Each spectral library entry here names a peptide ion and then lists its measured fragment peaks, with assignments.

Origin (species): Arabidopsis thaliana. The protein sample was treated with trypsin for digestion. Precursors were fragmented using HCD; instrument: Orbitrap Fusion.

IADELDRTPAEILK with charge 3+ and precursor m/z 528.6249
129.102	118	y1-H2O
130.085	107	y1-NH3
130.889	19	?
134.740	19	?
140.565	20	?
147.112	181	y1
149.976	24	?
157.121	25	?
157.133	263	a2
181.623	92	?
181.642	38	?
185.127	125	b2
217.082	26	int(DE-CO)
245.076	28	int(DE)
260.196	191	y2
373.279	75	y3
396.881	26	?
396.998	25	?
464.285	57	y8(2+)
514.235	38	?
549.755	81	?
578.339	88	y10(2+)
596.247	28	?
642.860	229	y11(2+)
670.416	52	y6
700.373	705	y12(2+)
709.332	34	?
730.341	34	?
735.892	999	y13(2+)
783.396	51	?
801.370	42	?
912.431	39	?
1027.462	207	?
1098.499	241	?
1112.521	40	?
1140.551	132	?
1211.588	109	b11
1225.638	35	?
1253.617	65	?
1296.679	40	a12
1324.662	66	b12
Posterior probability: 99%

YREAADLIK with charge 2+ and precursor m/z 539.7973
84.082	126	imm(K-NH3)
86.088	16	?
86.091	28	?
86.097	499	imm(L/I)
91.043	31	?
103.607	13	?
110.072	11	?
129.104	193	y1-H2O
130.076	13	?
130.088	256	y1-NH3
136.077	40	imm(Y)
147.095	13	?
147.101	23	?
147.115	431	y1
199.183	23	int(LI-CO)
227.179	10	int(LI)
242.190	17	y2-H2O
260.201	123	y2
303.150	37	b2-NH3
320.177	20	b2
353.667	63	b6(2+)
373.288	92	y3
396.213	40	?
410.211	28	b7(2+)
426.745	26	?
432.194	13	b3-NH3
449.224	12	b3
520.263	15	b4
530.803	21	prec-H2O(2+)
531.293	32	prec-NH3(2+)
591.300	26	b5
608.325	24	?
634.342	28	?
689.299	18	b6-NH3
706.036	10	?
706.107	22	?
706.180	24	?
706.328	999	b6
715.422	11	?
759.437	29	y7
791.418	33	a7
802.387	14	b7-NH3
818.431	15	?
819.140	18	?
819.227	17	?
819.414	744	b7
904.505	196	a8
932.500	272	b8
949.527	15	?
950.508	12	?
Posterior probability: 99%